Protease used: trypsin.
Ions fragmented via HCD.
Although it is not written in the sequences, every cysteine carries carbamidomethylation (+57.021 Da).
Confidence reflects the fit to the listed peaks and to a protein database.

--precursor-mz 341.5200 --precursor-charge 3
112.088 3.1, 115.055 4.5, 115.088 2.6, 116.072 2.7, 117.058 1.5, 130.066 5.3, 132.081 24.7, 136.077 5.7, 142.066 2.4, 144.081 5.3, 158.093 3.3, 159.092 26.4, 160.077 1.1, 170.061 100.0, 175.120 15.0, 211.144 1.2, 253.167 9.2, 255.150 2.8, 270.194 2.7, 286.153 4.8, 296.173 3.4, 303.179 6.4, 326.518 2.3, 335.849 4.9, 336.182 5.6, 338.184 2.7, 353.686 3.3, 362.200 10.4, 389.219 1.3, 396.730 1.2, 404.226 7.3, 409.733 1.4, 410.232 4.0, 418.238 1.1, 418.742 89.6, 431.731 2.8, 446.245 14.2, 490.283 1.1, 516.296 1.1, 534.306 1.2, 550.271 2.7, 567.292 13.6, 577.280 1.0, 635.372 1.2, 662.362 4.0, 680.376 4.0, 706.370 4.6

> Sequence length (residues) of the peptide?
7 residues in total.

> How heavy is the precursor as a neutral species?
Evaluating 3 × (m/z − 1.00728) gives 1021.538 Da.

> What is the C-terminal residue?
That is arginine (R).

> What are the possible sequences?
WLRYTQR, probability 90%

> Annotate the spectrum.
112.09 = imm(R-NH3) | 136.08 = imm(Y) | 158.09 = y1-NH3 | 159.09 = imm(W) | 175.12 = y1 | 270.19 = int LR | 286.15 = y2-NH3 | 303.18 = y2 | 335.85 = precursor-NH3 3+ | 336.18 = precursor-NH3 3+ isotope | 353.69 = y5-NH3 2+ | 362.20 = y5 2+ | 404.23 = y3 | 409.73 = y6-H2O 2+ | 410.23 = y6-NH3 2+ | 418.74 = y6 2+ | 534.31 = int LRYT | 567.29 = y4 | 706.37 = y5-NH3

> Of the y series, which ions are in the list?
y1, y2, y3, y4, y5 and y6.

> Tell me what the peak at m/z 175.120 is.
Ion: y1. m/z: 175.120. Corresponds to the last residue (R), charge 1+.

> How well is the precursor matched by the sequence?
theoretical_mz=341.5225; error=-7.4 ppm.